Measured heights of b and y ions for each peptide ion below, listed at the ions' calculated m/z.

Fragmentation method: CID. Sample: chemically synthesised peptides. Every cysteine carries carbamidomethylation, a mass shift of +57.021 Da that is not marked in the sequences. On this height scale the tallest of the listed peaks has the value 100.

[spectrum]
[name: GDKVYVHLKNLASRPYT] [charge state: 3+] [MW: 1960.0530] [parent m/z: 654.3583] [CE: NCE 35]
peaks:
• [282.14, 1] "b5^2"
• [283.13, 8] "y2"
• [301.15, 3] "b3"
• [312.16, 1] "y5^2"
• [380.18, 4] "y3"
• [400.21, 23] "b7^2"
• [400.22, 23] "b4"
• [404.22, 1] "y7^2"
• [456.75, 5] "b8^2"
• [461.24, 1] "y8^2"
• [520.80, 23] "b9^2"
• [525.29, 10] "y9^2"
• [536.28, 4] "y4"
• [563.28, 5] "b5"
• [577.82, 6] "b10^2"
• [581.83, 13] "y10^2"
• [623.31, 22] "y5"
• [634.36, 28] "b11^2"
• [650.36, 1] "y11^2"
• [662.35, 5] "b6"
• [669.88, 8] "b12^2"
• [694.35, 32] "y6"
• [699.90, 15] "y12^2"
• [713.40, 2] "b13^2"
• [781.43, 100] "y13^2"
• [791.45, 11] "b14^2"
• [799.41, 12] "b7"
• [807.44, 19] "y7"
• [830.96, 68] "y14^2"
• [839.97, 2] "b15^2"
• [895.01, 6] "y15^2"
• [912.49, 13] "b8"
• [921.48, 49] "y8"
• [921.50, 49] "b16^2"
• [952.52, 1] "y16^2"
• [1040.59, 2] "b9"
• [1049.57, 8] "y9"
• [1154.63, 1] "b10"
• [1162.66, 3] "y10"
• [1299.72, 1] "y11"
• [1398.79, 1] "y12"

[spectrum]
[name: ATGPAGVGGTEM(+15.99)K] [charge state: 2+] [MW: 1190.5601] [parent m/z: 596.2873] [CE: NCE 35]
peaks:
• [173.09, 1] "b2"
• [230.11, 1] "b3"
• [294.15, 5] "y2"
• [327.17, 1] "b4"
• [369.18, 1] "y7^2"
• [397.69, 1] "y8^2"
• [398.20, 4] "b5"
• [423.19, 2] "y3"
• [433.21, 1] "y9^2"
• [455.22, 2] "b6"
• [481.73, 31] "y10^2"
• [510.24, 100] "y11^2"
• [524.24, 4] "y4"
• [554.29, 13] "b7"
• [560.77, 9] "y12^2"
• [581.26, 11] "y5"
• [611.31, 2] "b8"
• [638.28, 59] "y6"
• [668.34, 1] "b9"
• [737.35, 12] "y7"
• [769.38, 1] "b10"
• [794.37, 25] "y8"
• [865.41, 3] "y9"
• [898.43, 4] "b11"
• [962.46, 5] "y10"
• [1019.48, 9] "y11"
• [1045.46, 3] "b12"
• [1120.53, 1] "y12"

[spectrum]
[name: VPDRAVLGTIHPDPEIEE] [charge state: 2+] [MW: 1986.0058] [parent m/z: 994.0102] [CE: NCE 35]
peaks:
• [312.16, 1] "b3"
• [390.19, 3] "y3"
• [455.26, 2] "b9^2"
• [468.26, 1] "b4"
• [519.23, 1] "y4"
• [539.29, 1] "b5"
• [580.33, 5] "b11^2"
• [590.28, 1] "y10^2"
• [616.28, 47] "y5"
• [628.86, 1] "b12^2"
• [638.36, 5] "b6"
• [686.37, 26] "b13^2"
• [731.31, 2] "y6"
• [751.45, 8] "b7"
• [760.39, 1] "y14^2"
• [799.42, 20] "b15^2"
• [808.47, 4] "b8"
• [828.36, 45] "y7"
• [838.44, 12] "y15^2"
• [855.96, 21] "b16^2"
• [895.95, 5] "y16^2"
• [909.52, 6] "b9"
• [920.48, 25] "b17^2"
• [944.48, 4] "y17^2"
• [965.42, 22] "y8"
• [1022.60, 28] "b10"
• [1078.51, 4] "y9"
• [1159.66, 100] "b11"
• [1179.55, 3] "y10"
• [1236.57, 9] "y11"
• [1256.71, 2] "b12"
• [1349.66, 7] "y12"
• [1371.74, 97] "b13"
• [1448.73, 1] "y13"
• [1468.79, 1] "b14"
• [1519.76, 2] "y14"
• [1597.83, 1] "b15"
• [1675.86, 1] "y15"
• [1710.92, 1] "b16"
• [1790.89, 1] "y16"

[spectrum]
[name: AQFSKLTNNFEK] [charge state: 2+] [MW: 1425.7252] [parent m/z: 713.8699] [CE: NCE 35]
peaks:
• [200.10, 1] "b2"
• [276.16, 6] "y2"
• [338.19, 1] "b6^2"
• [347.17, 12] "b3"
• [376.68, 1] "y6^2"
• [423.22, 9] "y3"
• [433.22, 1] "y7^2"
• [434.20, 7] "b4"
• [497.27, 8] "y8^2"
• [537.27, 13] "y4"
• [540.79, 13] "y9^2"
• [562.30, 16] "b5"
• [576.30, 2] "b10^2"
• [614.32, 100] "y10^2"
• [651.31, 24] "y5"
• [675.38, 32] "b6"
• [678.35, 16] "y11^2"
• [752.36, 70] "y6"
• [776.43, 10] "b7"
• [865.44, 90] "y7"
• [890.47, 7] "b8"
• [993.54, 28] "y8"
• [1004.52, 7] "b9"
• [1080.57, 54] "y9"
• [1151.58, 12] "b10"
• [1227.64, 53] "y10"
• [1280.63, 21] "b11"